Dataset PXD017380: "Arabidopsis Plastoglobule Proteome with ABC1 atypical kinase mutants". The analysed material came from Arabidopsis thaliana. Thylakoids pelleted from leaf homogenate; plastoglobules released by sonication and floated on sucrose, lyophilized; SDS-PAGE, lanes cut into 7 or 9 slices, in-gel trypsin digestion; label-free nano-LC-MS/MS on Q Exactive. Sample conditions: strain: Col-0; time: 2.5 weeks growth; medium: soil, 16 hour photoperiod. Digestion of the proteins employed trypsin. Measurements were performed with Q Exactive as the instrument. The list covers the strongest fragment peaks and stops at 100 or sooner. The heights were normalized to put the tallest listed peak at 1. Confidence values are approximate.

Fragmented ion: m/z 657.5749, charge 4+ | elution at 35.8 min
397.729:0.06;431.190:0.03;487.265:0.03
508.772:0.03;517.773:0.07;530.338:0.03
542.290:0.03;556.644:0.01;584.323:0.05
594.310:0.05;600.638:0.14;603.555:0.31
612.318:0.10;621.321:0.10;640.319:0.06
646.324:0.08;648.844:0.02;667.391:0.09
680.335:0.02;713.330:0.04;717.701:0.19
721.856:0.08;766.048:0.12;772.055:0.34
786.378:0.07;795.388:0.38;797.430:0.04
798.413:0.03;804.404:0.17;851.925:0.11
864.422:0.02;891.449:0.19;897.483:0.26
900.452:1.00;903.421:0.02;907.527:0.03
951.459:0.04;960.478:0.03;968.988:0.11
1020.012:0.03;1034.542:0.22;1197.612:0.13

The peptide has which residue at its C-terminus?
R, that is, arginine.

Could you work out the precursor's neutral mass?
Result 2626.270 Da; calc: (m/z − 1.00728) × 4.

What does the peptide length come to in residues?
21 residues in total.

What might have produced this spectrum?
{"ESPYLTHPIFNMYHTEHELLR": "99%"}

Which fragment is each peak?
[(508.77, "y8-H2O^2"), (517.77, "y8^2"), (530.34, "y4"), (600.64, "y14^3"), (603.56, "y19^4"), (612.32, "internal-PYLTH"), (646.32, "y15^3"), (667.39, "y5"), (713.33, "y11-NH3^2"), (717.70, "y17^3"), (721.86, "y11^2"), (772.06, "y18^3"), (786.38, "y12-H2O^2"), (795.39, "y12^2"), (804.40, "y19^3"), (851.93, "y13^2"), (891.45, "y14-H2O^2"), (897.48, "y7"), (900.45, "y14^2"), (960.48, "y15-NH3^2"), (968.99, "y15^2"), (1034.54, "y8"), (1197.61, "y9")]